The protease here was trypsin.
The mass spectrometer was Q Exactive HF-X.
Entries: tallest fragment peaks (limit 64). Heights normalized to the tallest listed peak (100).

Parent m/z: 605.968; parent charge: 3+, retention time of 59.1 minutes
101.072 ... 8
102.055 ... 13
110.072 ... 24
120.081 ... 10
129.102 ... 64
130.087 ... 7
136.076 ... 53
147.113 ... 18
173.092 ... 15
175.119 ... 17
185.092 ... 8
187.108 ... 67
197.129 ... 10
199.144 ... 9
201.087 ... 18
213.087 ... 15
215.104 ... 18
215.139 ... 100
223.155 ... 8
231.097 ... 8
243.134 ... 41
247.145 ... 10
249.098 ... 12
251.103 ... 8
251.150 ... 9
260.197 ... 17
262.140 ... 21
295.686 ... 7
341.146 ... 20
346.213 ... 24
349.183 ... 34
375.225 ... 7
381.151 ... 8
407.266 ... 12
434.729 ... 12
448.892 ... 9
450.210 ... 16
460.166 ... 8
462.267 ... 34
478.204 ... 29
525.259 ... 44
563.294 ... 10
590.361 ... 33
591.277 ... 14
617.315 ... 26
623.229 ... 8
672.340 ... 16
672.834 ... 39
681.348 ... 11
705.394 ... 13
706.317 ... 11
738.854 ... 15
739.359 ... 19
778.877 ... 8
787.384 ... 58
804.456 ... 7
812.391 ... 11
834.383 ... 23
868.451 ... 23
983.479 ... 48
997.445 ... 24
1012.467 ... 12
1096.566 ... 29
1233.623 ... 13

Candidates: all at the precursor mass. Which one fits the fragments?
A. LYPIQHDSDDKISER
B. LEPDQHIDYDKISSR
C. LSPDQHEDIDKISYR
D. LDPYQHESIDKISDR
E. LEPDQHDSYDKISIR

Candidate B: LEPDQHIDYDKISSR. Counting the matched b and y ions gives 1 for A, 16 for B, 1 for C, 1 for D and 8 for E.

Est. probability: 99%
What each peak is: [(175.119, "y1"), (349.183, "y3"), (462.267, "y4"), (590.361, "y5"), (295.686, "y5²⁺"), (705.394, "y6"), (868.451, "y7"), (434.729, "y7²⁺"), (983.479, "y8"), (1096.566, "y9"), (1233.623, "y10"), (617.315, "y10²⁺"), (681.348, "y11²⁺"), (738.854, "y12²⁺"), (787.384, "y13²⁺"), (525.259, "y13³⁺"), (243.134, "b2"), (672.340, "y11-H2O²⁺"), (672.834, "y11-NH3²⁺"), (778.877, "y13-NH3²⁺"), (812.391, "b14-H2O²⁺"), (215.139, "a2"), (185.092, "int(PD-CO)"), (213.087, "int(PD)"), (223.155, "int(HI-CO)"), (251.150, "int(HI)"), (341.146, "int(PDQ)"), (381.151, "int(DQH)"), (478.204, "int(PDQH)"), (706.317, "int(PDQHID)"), (101.072, "imm Q"), (102.055, "imm E"), (110.072, "imm H"), (136.076, "imm Y"), (739.359, "y12²⁺ 13C")]